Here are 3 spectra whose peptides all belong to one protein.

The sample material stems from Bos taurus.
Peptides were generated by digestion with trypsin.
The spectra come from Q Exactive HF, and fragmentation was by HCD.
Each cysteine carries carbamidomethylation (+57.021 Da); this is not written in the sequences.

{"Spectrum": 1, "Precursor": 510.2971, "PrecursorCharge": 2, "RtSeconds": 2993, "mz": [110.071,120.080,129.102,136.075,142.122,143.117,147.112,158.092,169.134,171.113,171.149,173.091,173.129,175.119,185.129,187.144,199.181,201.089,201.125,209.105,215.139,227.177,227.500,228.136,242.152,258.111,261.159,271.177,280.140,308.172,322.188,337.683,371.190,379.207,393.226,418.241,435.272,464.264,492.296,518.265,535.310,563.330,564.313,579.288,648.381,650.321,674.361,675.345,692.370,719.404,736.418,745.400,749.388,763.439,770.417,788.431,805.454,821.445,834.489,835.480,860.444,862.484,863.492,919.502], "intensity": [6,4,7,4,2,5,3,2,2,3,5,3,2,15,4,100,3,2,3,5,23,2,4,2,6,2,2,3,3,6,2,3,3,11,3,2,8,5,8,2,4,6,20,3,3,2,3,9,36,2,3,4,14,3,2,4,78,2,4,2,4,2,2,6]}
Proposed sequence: TILQEFIR
ID confidence: 0.99
Explained peaks:
y1: 175.119
y3: 435.272
y4: 564.313
y5: 692.370
y6: 805.454
b2: 215.139
y1-NH3: 158.092
y2-NH3: 271.177
y3-NH3: 418.241
y5-H2O: 674.361
y5-NH3: 675.345
y5-H2O 2+: 337.683
y6-NH3: 788.431
a2: 187.144
internal IL-CO: 199.181
internal IL: 227.177
internal LQ: 242.152
internal FI: 261.159
internal LQE: 371.190
imm F: 120.080

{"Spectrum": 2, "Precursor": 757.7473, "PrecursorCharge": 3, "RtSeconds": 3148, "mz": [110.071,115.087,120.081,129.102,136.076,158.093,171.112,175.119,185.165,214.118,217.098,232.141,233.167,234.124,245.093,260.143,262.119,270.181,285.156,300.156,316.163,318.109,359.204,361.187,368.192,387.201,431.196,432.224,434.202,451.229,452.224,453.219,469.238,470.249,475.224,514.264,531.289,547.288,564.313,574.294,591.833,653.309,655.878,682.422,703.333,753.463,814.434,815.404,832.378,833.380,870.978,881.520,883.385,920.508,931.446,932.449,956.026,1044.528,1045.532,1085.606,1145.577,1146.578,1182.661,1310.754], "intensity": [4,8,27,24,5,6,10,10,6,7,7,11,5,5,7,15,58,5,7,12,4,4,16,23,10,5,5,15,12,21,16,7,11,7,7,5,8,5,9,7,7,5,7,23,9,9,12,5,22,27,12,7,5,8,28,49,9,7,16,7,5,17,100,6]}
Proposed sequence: FNVAVIGEMKPGFQAPIIPSR
ID confidence: 0.99
Explained peaks:
y1: 175.119
y3: 359.204
y6: 682.422
y7: 753.463
y8: 881.520
y10: 1085.606
y11: 1182.661
y11 2+: 591.833
y12: 1310.754
y12 2+: 655.878
y15 2+: 814.434
y16 2+: 870.978
y17 2+: 920.508
y18 2+: 956.026
b2: 262.119
b3: 361.187
b4: 432.224
b5: 531.289
y1-NH3: 158.093
b2-NH3: 245.093
b5-NH3: 514.264
a2: 234.124
internal VA: 171.112
internal NV: 214.118
internal MK: 260.143
internal VAV: 270.181
internal NVA: 285.156
internal IGE: 300.156
internal GEM: 318.109
internal IGEM: 431.196
imm F: 120.081

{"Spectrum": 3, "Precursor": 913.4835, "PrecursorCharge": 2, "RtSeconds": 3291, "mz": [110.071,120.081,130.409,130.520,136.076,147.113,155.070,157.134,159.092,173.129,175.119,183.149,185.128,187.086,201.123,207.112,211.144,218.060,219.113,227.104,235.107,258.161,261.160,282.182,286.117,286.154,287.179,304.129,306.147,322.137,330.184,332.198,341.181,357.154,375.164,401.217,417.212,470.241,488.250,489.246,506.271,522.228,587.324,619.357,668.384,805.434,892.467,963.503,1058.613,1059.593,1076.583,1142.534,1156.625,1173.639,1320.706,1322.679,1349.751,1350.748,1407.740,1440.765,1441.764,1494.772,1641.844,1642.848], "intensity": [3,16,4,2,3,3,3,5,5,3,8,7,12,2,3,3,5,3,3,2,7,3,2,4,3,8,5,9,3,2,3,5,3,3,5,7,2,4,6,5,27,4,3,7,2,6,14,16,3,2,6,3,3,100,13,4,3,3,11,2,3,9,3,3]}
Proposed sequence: IAFSSFPIASWLPAYR
ID confidence: 0.99
Explained peaks:
y1: 175.119
y5: 619.357
y6: 805.434
y7: 892.467
y8: 963.503
y9: 1076.583
y10: 1173.639
y10 2+: 587.324
y12: 1407.740
y13: 1494.772
y14: 1641.844
b2: 185.128
b3: 332.198
b12: 1320.706
y4-NH3: 489.246
b4-H2O: 401.217
b5-H2O: 488.250
a2: 157.134
internal PI-CO: 183.149
internal FS-CO: 207.112
internal PI: 211.144
internal AF: 219.113
internal FS: 235.107
internal PIA: 282.182
internal FSS-H2O: 304.129
internal AFS: 306.147
internal FSS: 322.137
imm F: 120.081
imm Y: 136.076
imm W: 159.092
y14 iso1: 1642.848

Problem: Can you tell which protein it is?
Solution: Solute carrier family 26 member 3 (SLC26A3, F1N207).

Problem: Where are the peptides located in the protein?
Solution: IAFSSFPIASWLPAYR (53-68), FNVAVIGEMKPGFQAPIIPSR (308-328), TILQEFIR (664-671).

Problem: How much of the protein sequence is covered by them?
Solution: A total of 45 of 760 residues (6%).